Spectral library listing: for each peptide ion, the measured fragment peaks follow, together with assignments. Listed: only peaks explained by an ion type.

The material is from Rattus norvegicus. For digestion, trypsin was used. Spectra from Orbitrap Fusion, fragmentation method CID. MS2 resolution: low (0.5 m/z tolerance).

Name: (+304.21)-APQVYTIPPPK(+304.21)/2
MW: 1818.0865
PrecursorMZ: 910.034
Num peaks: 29
376.3 178 b1
377.3 15 b1 iso1
451.4 25 y1
548.5 71 y2
549.4 15 y2 iso1
601.4 21 b3
645.5 58 y3
646.5 15 y3 iso1
700.5 65 b4
701.5 24 b4 iso1
724.5 20 y4-H2O
742.6 999 y4
743.5 297 y4 iso1
855.6 38 y5
856.7 23 y5 iso1
863.5 51 b5
864.6 20 b5 iso1
946.6 25 b6-H2O
956.6 33 y6
957.6 13 y6 iso1
964.6 55 b6
965.6 27 b6 iso1
1059.6 238 b7-H2O
1077.7 489 b7
1078.6 232 b7 iso1
1119.7 61 y7
1120.7 22 y7 iso1
1443.9 200 y10
1444.9 145 y10 iso1
Estimated probability: 99%